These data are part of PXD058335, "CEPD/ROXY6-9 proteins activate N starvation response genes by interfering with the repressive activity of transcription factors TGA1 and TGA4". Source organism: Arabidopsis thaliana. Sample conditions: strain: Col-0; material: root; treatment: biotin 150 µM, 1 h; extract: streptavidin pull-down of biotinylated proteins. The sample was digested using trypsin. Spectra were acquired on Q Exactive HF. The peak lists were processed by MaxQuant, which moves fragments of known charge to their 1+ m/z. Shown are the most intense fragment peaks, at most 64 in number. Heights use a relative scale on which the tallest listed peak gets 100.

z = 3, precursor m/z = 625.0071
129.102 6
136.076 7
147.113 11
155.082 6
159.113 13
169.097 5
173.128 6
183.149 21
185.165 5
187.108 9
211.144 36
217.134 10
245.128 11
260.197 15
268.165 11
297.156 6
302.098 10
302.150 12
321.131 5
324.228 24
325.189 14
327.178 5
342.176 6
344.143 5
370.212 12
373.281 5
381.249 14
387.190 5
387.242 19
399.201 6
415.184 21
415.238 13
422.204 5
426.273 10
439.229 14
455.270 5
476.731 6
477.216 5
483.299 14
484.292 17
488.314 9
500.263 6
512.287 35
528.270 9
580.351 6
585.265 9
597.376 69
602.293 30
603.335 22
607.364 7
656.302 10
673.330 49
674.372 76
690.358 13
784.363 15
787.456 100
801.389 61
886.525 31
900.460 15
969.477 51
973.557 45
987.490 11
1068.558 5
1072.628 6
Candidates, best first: {"NPLNYAQVSVLADDILK": 0.99}
Molecular formula: C84H137N21O27
Calculated mass: 1871.9993 Da
Mass error: +0.1 ppm
Bonds covered: 13 of 16
Stretches of unproven order: N1-L3
Peak annotations:
129.102 6 y1-H2O
136.076 7 immonium Y
147.113 11 y1
155.082 6 n/a
159.113 13 int(VS-CO)
169.097 5 int(VS-H2O)
173.128 6 n/a
183.149 21 int(PL-CO)
185.165 5 n/a
187.108 9 int(VS)
211.144 36 int(PL)
217.134 10 n/a
245.128 11 n/a
260.197 15 y2
268.165 11 n/a
297.156 6 n/a
302.098 10 int(ADD)
302.150 12 n/a
321.131 5 n/a
324.228 24 n/a
325.189 14 b3
327.178 5 n/a
342.176 6 n/a
344.143 5 int(DDI)
370.212 12 n/a
373.281 5 y3
381.249 14 n/a
387.190 5 n/a
387.242 19 n/a
399.201 6 n/a
415.184 21 int(LADD)
415.238 13 n/a
422.204 5 b4-NH3
426.273 10 n/a
439.229 14 b4
455.270 5 n/a
476.731 6 n/a
477.216 5 n/a
483.299 14 n/a
484.292 17 n/a
488.314 9 n/a
500.263 6 n/a
512.287 35 n/a
528.270 9 n/a
580.351 6 n/a
585.265 9 b5-NH3
597.376 69 n/a
602.293 30 b5
603.335 22 y5
607.364 7 n/a
656.302 10 b6-NH3
673.330 49 b6
674.372 76 y6
690.358 13 n/a
784.363 15 b7-NH3
787.456 100 y7
801.389 61 b7
886.525 31 y8
900.460 15 b8
969.477 51 b9-H2O
973.557 45 y9
987.490 11 b9
1068.558 5 n/a
1072.628 6 y10